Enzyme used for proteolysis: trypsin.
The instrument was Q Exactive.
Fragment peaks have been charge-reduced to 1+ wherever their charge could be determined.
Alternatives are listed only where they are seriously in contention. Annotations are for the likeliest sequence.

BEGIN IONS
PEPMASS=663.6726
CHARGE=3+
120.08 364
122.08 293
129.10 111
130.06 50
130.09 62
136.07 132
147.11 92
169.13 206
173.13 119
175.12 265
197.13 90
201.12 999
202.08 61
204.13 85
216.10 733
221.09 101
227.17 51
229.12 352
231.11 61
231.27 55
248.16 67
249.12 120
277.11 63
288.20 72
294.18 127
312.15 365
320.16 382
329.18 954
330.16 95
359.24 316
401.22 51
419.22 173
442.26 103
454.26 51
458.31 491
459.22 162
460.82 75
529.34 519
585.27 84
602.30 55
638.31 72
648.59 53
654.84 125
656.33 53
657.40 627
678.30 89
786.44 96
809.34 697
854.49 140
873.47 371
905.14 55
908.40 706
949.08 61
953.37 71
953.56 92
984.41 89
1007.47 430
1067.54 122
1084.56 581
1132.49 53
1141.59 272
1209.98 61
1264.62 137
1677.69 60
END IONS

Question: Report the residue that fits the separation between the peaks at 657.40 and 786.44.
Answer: The spacing of 129.04 matches glutamate (E), whose residue mass is 129.04.

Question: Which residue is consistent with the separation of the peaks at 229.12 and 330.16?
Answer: The difference is 101.04, which corresponds to threonine (T), residue mass 101.05.

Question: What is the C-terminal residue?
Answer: Arginine, i.e. R.

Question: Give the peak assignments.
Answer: 175.12 y1, 288.20 y2, 359.24 y3, 458.31 y4, 529.34 y5, 657.40 y6, 786.44 y7, 873.47 y8, 1084.56 y10, 1141.59 y11, 229.12 b2, 330.16 b3, 1067.54 y10-NH3, 312.15 b3-H2O, 459.22 b4-H2O, 201.12 a2, 202.08 int(NS), 216.10 int(SAG), 231.11 int(TF-H2O), 249.12 int(TF), 120.08 Imm-F

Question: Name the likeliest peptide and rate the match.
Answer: DITFVNSAGPNSEQAVALR
P(correct): 99%

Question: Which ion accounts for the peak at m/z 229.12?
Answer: m/z 229.12, ion b2, the first 2 residues (DI), charge 1+.

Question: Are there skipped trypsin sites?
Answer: Count: 0.